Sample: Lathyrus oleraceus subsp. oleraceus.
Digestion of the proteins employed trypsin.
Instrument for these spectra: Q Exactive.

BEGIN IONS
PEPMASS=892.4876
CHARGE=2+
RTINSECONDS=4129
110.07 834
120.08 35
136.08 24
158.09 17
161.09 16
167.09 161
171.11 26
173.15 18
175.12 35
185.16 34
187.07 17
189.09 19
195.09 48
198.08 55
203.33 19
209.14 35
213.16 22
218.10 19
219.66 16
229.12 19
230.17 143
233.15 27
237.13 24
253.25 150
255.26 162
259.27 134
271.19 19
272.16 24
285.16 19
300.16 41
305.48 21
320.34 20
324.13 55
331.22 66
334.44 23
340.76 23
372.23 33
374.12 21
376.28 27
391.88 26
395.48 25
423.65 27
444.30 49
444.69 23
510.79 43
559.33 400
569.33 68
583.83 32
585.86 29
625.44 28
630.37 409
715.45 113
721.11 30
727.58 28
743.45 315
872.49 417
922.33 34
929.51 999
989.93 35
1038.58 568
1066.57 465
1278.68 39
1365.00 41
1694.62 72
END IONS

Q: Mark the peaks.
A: 233.15 y2 +TL | 331.22 b1 +(+229.16)-T | 444.30 b2 +L | 559.33 b3 +D | 630.37 b4 +A | 743.45 b5 +I | 872.49 b6 +E | 929.51 b7 +G | 1066.57 b8 +H | 715.45 a5 | 1038.58 a8 | 161.09 int(ST-CO) | 167.09 int(GH-CO) | 171.11 int(LG) | 185.16 int(VL-CO) | 187.07 int(DA) | 189.09 int(ST) | 195.09 int(GH) | 209.14 int(HV-CO) | 213.16 int(VL) | 229.12 int(LD) | 237.13 int(HV) | 300.16 int(LDA) | 324.13 int(EGH) | 110.07 immonium H | 230.17 intact tag

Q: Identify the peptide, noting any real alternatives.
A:
1. (+229.16)-TLDAIEGHVLGESTL [very high]